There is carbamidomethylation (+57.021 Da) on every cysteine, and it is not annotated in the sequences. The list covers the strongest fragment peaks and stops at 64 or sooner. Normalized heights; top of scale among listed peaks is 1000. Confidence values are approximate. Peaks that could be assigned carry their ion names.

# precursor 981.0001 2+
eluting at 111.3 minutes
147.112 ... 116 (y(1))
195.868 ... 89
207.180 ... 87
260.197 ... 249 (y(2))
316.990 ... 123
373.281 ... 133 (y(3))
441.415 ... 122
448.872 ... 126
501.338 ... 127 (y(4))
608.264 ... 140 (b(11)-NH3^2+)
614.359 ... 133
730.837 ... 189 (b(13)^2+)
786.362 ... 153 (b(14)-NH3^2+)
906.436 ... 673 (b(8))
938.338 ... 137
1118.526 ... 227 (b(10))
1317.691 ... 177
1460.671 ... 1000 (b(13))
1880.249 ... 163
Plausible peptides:
- TAFEVSRDPDNLDQLLK (confidence 0.90)
Formula: C85H137N23O30; Explained intensity: 72%; Precursor neutral mass: 1959.986 Da; Order taken from the database: T1-D8, P9-D10, N11-D13

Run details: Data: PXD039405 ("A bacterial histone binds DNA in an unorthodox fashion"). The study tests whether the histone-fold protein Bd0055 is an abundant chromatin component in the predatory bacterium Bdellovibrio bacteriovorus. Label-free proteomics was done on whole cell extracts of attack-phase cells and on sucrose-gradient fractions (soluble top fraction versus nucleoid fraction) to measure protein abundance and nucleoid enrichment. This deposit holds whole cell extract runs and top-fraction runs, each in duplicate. Sample details: organism: Bdellovibrio bacteriovorus; material: cells; extract: whole cell extract; method: Q Exactive, HCD, 120 min gradient. The peptides result from digestion with trypsin. The technique used to fragment the peptides was HCD.